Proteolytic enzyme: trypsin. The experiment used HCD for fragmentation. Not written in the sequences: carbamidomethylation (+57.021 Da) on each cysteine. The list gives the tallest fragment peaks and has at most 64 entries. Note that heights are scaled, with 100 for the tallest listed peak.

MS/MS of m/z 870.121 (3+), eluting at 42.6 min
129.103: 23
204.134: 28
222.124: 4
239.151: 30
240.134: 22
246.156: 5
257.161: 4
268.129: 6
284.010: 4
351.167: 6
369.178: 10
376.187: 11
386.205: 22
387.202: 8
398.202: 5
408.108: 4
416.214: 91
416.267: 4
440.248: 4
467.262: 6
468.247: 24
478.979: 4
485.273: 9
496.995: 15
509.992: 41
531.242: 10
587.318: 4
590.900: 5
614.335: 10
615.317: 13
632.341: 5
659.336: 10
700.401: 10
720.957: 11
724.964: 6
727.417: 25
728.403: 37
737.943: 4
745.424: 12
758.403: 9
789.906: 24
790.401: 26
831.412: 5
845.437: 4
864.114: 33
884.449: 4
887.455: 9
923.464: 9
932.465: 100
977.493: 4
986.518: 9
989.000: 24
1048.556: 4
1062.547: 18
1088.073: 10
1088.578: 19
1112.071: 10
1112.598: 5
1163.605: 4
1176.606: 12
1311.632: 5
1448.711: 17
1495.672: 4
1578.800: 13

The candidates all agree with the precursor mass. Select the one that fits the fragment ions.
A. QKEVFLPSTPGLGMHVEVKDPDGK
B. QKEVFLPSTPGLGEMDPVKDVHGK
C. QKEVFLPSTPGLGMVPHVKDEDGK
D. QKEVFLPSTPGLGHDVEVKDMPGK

Best fit: A

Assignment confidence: 99%
Ion assignments: 129.103 -> y1-H2O | 204.134 -> y2 | 239.151 -> b2-H2O | 240.134 -> b2-NH3 | 257.161 -> b2 | 369.178 -> b3-NH3 | 376.187 -> internal EVF | 386.205 -> b3 | 398.202 -> y4-H2O | 416.214 -> y4 | 440.248 -> internal VKDP | 467.262 -> b4-H2O | 468.247 -> b4-NH3 | 485.273 -> b4 | 531.242 -> y5 | 614.335 -> b5-H2O | 615.317 -> b5-NH3 | 632.341 -> b5 | 659.336 -> y6 | 727.417 -> b6-H2O | 728.403 -> b6-NH3 | 745.424 -> b6 | 758.403 -> y7 | 789.906 -> y15++ | 790.401 -> y15++ isotope | 831.412 -> y16-H2O++ | 864.114 -> precursor-H2O+++ | 887.455 -> y8 | 923.464 -> y18-H2O++ | 932.465 -> y18++ | 986.518 -> y9 | 989.000 -> y19++ | 1062.547 -> y20++ | 1088.073 -> b20-H2O++ | 1088.578 -> b20-H2O++ isotope | 1112.071 -> y21++ | 1176.606 -> y22++ | 1311.632 -> y12 | 1578.800 -> y15